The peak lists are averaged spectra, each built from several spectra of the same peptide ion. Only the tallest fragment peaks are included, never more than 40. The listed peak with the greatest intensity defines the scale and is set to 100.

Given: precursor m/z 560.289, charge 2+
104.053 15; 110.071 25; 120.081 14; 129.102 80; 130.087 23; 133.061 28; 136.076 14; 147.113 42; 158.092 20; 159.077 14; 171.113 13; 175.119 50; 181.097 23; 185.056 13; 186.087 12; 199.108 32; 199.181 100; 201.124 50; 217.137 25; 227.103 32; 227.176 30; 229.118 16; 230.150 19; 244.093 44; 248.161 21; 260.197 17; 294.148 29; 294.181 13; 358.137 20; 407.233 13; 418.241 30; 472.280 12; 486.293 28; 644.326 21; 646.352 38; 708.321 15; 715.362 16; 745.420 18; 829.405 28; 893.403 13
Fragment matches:
y1 147.113
y2 294.148
y3 407.233
y6 708.321
y8 893.403
b2 227.176
y1-H2O 129.102
y1-NH3 130.087
y2-CH4SO 230.150
y4-CH4SO 472.280
y6-CH4SO 644.326
y7-CH4SO 715.362
y8-CH4SO 829.405
a2 199.181
int(AGD) 244.093
int(NAGD) 358.137
immonium M 104.053
Putative peptide: LLNAGDELM[Oxidation]K, 0.99
Modifications: oxidation on M9; Elemental formula: C47H82N12O17S; Monoisotopic mass: 1118.5642 Da; Matched intensity: 49%; Stretches of unproven order: N3-A4, G5-E7

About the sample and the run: The sample material stems from Escherichia coli. Spectra were acquired by HCD fragmentation.